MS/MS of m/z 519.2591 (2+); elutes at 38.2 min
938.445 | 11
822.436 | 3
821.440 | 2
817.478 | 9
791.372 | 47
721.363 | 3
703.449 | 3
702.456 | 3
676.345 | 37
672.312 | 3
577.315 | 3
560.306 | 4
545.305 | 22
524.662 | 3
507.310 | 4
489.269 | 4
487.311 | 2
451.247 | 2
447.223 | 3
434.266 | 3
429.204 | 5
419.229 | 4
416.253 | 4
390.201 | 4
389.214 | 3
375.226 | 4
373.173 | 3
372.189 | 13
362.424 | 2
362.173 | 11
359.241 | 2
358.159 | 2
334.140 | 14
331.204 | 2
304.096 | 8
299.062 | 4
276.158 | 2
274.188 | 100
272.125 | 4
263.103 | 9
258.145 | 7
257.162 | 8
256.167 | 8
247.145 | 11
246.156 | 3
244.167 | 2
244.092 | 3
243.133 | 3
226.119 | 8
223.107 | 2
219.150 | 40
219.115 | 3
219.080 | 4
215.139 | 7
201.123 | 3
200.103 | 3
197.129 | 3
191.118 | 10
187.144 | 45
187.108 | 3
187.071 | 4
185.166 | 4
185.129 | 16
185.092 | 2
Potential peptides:
  VFDMGVDVR (confident)
PTMs: none
Theoretical neutral mass: 1036.5012 Da
Precursor error: +2.4 ppm
Explained intensity: 56%
Backbone bonds with an ion: 6 of 8
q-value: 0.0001
Observed mass: 1036.504 Da
Order not fixed by the main ion series: G5-V6, V8-R9
Peak labels:
219.15	a2
247.15	b2
257.16	y2-NH3
263.10	int. FD
272.13	int. GVD
274.19	y2
304.10	int. DMG
362.17	b3
372.19	y3-NH3
389.21	y3
545.31	y5
676.35	y6
791.37	y7
938.45	y8

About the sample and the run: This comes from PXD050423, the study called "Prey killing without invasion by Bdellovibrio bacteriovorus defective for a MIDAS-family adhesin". Experimental condition: organism: Escherichia coli prey with Bdellovibrio bacteriovorus predator; strain: B. bacteriovorus HD100 Δbd0875 on E. coli S17-1; material: empty bdelloplasts enriched by Percoll gradient; genotype: predator deletion of bd0875 (MIDAS adhesin). The peptides result from digestion with trypsin. MS2 spectra: HCD, acquired on Q Exactive.